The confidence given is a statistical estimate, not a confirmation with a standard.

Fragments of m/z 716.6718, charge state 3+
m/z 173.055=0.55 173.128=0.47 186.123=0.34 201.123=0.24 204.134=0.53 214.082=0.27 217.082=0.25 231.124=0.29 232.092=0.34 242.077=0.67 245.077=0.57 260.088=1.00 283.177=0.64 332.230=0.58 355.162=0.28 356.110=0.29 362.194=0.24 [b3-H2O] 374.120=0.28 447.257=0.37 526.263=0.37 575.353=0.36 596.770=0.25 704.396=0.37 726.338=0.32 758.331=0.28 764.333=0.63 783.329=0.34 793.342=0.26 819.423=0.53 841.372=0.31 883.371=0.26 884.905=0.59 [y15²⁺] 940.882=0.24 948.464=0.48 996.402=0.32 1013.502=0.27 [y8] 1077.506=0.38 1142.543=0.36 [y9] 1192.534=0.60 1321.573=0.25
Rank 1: NKHPDEDAVESEEHEVKR
Assignment confidence: toss-up
Also possible: none
Measured neutral mass: 2146.994 Da

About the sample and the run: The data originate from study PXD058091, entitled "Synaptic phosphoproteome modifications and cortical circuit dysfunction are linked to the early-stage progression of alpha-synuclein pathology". Sample origin: Mus musculus. Protease: trypsin. Instrument = Orbitrap Fusion Lumos; fragmentation = HCD.